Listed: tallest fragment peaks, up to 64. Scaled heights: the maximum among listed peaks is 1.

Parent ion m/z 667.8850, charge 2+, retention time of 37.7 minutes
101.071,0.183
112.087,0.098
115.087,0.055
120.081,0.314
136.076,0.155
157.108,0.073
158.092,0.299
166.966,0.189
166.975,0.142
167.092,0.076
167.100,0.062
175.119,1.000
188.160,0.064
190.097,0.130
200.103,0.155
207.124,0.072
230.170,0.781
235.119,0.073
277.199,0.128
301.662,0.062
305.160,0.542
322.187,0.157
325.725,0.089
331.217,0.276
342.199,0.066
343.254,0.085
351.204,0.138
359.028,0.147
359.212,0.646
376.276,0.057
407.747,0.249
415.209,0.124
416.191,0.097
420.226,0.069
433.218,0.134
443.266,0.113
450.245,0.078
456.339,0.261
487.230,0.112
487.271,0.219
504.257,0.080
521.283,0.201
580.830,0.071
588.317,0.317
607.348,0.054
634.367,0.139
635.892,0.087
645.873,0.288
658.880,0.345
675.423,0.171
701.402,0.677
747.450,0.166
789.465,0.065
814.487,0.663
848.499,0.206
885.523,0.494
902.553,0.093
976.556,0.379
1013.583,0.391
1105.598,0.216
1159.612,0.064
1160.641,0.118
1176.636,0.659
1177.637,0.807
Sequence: [TMT6plex]-EQTLLAQFR
ID confidence: almost certain, 99%
Alternatives: none
Elemental formula: C57[13C]4H100N15[15N]O17; Bonds covered: 8 of 8; Protein: Glycerol-3-phosphate dehydrogenase [NAD(P)+] (gpsA, A0ABX6NHU0); Location: 32-40; Stretches of unproven order: none
Annotated peaks:
immonium Q: 101.071
immonium R-NH3: 112.087
immonium F: 120.081
y1-H2O+: 157.108
y1-NH3+: 158.092
y1+: 175.119
int. AQ: 200.103
tag ion: 230.170
y2-NH3+: 305.160
y2+: 322.187
a1+: 331.217
b1+: 359.212
y3-NH3+: 433.218
y3+: 450.245
b2+: 487.271
y4-NH3+: 504.257
y4+: 521.283
b3+: 588.317
y5+: 634.367
parent-H2O++: 658.880
b4+: 701.402
y6+: 747.450
b5+: 814.487
y7+: 848.499
b6+: 885.523
y8+: 976.556
b7+: 1013.583
b8+: 1160.641

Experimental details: Sample: Oceanidesulfovibrio marinus. Experimental condition: run type: fraction series; strain: CS1; material: cells. Digest: trypsin. Spectra were recorded on Q Exactive Plus using HCD fragmentation.